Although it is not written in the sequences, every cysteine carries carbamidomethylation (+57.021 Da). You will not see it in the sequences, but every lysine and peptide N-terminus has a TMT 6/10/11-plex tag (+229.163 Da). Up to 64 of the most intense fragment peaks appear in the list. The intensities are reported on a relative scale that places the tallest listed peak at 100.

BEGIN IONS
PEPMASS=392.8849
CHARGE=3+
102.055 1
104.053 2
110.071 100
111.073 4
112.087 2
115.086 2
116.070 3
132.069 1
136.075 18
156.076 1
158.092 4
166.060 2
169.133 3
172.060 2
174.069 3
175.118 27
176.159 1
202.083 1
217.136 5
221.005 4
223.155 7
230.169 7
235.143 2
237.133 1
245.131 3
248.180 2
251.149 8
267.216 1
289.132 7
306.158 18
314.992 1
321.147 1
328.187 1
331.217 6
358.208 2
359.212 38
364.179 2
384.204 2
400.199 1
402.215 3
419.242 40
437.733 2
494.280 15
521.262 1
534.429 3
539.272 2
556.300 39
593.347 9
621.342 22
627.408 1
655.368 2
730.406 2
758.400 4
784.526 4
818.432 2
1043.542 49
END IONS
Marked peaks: 175.118 (y1+ +R); 306.158 (y2+ +M); 419.242 (y3+ +L); 556.300 (y4+ +H); 655.368 (y5+ +V); 328.187 (y5++); 818.432 (y6+ +Y); 359.212 (b1+ +E); 621.342 (b3+ +YV); 758.400 (b4+ +H); 158.092 (y1-NH3+); 289.132 (y2-NH3+); 402.215 (y3-NH3+); 539.272 (y4-NH3+); 331.217 (a1+); 494.280 (a2+); 593.347 (a3+); 730.406 (a4+); 217.136 (internal-LM-CO); 223.155 (internal-HL-CO); 237.133 (internal-VH); 245.131 (internal-LM); 251.149 (internal-HL); 400.199 (internal-YVH); 102.055 (imm. E); 104.053 (imm. M); 110.071 (imm. H); 112.087 (imm. R-NH3); 136.075 (imm. Y); 230.169 (cleaved tag); 111.073 (imm. H M+1)
Candidate sequences:
1. EYVHLMR (99%)
Formula: C50[13C]4H86N13[15N]O13S; Precursor error: +0.4 ppm; Protein: Uncharacterized protein (NEMVEDRAFT_v1g233837, A7T4Y7); Species: Nematostella vectensis; Observed mass: 1175.633 Da; Order not shown by the fragments: none

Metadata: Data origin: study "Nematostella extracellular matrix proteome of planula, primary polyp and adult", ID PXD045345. Sample source (organism): Nematostella vectensis. Conditions of this sample: material: decellularized mesoglea (extracellular matrix). The enzyme used for digestion was trypsin. The peptides were measured on Q Exactive.